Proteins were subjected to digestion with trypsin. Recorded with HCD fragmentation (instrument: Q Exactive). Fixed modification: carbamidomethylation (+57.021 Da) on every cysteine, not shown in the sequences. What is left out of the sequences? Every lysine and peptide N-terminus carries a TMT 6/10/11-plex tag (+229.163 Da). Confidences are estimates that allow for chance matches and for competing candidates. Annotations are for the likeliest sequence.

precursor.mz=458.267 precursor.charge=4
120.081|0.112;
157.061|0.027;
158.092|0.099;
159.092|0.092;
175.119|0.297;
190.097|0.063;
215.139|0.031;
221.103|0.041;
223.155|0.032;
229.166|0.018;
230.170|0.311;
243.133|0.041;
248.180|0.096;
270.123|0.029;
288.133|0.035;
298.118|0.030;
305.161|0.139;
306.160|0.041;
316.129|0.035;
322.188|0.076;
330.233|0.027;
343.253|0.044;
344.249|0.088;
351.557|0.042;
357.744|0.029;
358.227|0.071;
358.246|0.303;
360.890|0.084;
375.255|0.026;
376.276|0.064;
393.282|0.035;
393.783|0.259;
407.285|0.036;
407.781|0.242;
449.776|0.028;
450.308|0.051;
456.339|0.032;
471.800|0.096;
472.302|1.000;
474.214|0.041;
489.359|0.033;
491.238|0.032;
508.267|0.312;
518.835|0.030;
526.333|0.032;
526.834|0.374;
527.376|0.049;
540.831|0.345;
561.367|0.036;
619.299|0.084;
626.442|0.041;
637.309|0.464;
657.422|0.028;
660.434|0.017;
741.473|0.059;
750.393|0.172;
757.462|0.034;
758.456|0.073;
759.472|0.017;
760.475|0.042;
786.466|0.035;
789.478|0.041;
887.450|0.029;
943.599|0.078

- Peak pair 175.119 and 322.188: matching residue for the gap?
  Delta = 147.069; match: phenylalanine (F) (residue mass 147.068).

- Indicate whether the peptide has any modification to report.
  No, nothing to report.

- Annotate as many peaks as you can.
  immonium F at 120.08; y1-NH3 at 158.09; immonium W at 159.09; y1 at 175.12; int(IE-CO) at 215.14; intact tag at 230.17; int(IE) at 243.13; int(EW-CO) at 288.13; int(EW-H2O) at 298.12; y2-NH3 at 305.16; int(EW) at 316.13; y2 at 322.19; a1 at 330.23; b1 at 358.23; b2^2 at 358.25; b5^3 at 360.89; b3^2 at 407.78; b4^2 at 472.30; y3-NH3 at 491.24; y3 at 508.27; b5^2 at 540.83; y4-H2O at 619.30; y4 at 637.31; y5 at 750.39; y6 at 887.45; b4 at 943.60

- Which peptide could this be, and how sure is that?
  QKVEHIEWFR
How sure: firm

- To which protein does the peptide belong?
  Small ribosomal subunit protein mS31 (MRPS31, Q92665), residues 368 to 377.

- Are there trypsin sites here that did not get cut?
  1 altogether: after K2.